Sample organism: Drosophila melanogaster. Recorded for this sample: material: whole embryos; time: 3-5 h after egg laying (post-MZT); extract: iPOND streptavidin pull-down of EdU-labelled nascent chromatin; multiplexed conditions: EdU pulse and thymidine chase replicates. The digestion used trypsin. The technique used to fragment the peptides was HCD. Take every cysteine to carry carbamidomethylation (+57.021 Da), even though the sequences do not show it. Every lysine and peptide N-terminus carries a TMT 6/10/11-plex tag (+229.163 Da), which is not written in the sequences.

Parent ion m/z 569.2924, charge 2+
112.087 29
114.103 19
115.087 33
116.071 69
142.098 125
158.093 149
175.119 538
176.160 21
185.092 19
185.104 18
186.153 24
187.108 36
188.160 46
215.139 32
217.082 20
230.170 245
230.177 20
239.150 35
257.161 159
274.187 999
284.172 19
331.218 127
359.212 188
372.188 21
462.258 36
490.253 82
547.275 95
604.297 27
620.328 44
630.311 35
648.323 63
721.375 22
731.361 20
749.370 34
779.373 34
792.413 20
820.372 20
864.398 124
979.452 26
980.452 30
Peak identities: y1 at 175.119; y2 at 274.187; y7 at 779.373; b1 at 359.212; b2 at 490.253; b3 at 547.275; b4 at 648.323; b5 at 749.370; b6 at 864.398; y1-NH3 at 158.093; y2-NH3 at 257.161; y3-NH3 at 372.188; b4-H2O at 630.311; b5-H2O at 731.361; a1 at 331.218; a2 at 462.258; a4 at 620.328; a5 at 721.375; int TD at 217.082; immonium R-NH3 at 112.087; tag ion at 230.170
Best match: EMGTTDVR
Reliability: 0.99
Formula: C43[13C]4H81N12[15N]O17S | Calculated mass: 1136.5699 Da | Share of listed intensity explained: 83% | Backbone bonds with an ion: 7 of 7 | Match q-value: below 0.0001 | Protein match: Large ribosomal subunit protein eL31 (RpL31, Q9V597) | Location: 53-60 | Protein's organism: Drosophila melanogaster | Residues the ladder does not order: none